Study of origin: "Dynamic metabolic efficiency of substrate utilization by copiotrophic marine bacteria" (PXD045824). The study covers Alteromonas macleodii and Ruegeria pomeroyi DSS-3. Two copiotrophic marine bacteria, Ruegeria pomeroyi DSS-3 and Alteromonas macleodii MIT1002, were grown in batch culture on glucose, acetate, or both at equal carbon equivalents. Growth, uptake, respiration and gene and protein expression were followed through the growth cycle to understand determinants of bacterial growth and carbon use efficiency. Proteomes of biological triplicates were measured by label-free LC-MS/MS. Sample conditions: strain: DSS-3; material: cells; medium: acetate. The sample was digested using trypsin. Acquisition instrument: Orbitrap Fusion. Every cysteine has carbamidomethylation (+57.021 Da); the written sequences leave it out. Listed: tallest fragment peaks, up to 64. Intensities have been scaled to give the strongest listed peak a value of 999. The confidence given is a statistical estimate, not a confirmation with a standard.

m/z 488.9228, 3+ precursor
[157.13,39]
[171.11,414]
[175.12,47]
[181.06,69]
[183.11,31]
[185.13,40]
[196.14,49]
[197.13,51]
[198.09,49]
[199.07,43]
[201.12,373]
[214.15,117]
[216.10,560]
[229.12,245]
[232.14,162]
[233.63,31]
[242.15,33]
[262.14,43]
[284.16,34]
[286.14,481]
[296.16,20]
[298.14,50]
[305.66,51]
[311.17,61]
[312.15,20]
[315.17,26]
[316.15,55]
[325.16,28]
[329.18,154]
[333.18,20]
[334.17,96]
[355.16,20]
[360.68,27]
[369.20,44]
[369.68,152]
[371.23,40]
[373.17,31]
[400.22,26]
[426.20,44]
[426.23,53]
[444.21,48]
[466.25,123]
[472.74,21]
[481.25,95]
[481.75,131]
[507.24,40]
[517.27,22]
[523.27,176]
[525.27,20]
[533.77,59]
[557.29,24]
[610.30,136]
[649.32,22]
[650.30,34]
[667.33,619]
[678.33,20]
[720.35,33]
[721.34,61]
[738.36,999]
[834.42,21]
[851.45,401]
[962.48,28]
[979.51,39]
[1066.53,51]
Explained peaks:
ion	m/z
int. IA-CO	157.13
b2	171.11
y1	175.12
int. LS-H2O	183.11
int. IA	185.13
int. SQ-H2O	198.09
int. LS	201.12
int. QI-CO	214.15
int. SQ	216.10
int. LD	229.12
y2	232.14
y4 2+	233.63
int. QI	242.15
y5 2+	262.14
b3	286.14
int. DLS-H2O	298.14
y6 2+	305.66
int. LSQ-H2O	311.17
int. DLS	316.15
y7-H2O 2+	325.16
int. LSQ	329.18
y7 2+	334.17
y8-H2O 2+	360.68
y3	369.20
y8 2+	369.68
int. SQIA	400.22
y9 2+	426.23
int. DLSQ	444.21
y4	466.25
y10-H2O 2+	481.25
y10-NH3 2+	481.75
y5	523.27
y11 2+	533.77
y6	610.30
y7-H2O	649.32
y7-NH3	650.30
y7	667.33
y8-H2O	720.35
y8-NH3	721.34
y8	738.36
y9-NH3	834.42
y9	851.45
y10-NH3	962.48
y10	979.51
y11	1066.53
Call: GLDLSQIAGSGPHGR [99%]
Elemental formula: C61H101N21O21; Precursor mass error: -1.0 ppm; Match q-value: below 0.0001; Protein match: Acetyltransferase component of pyruvate dehydrogenase complex (pdhC, Q5LR87); Species: Ruegeria pomeroyi; Observed mass: 1463.747 Da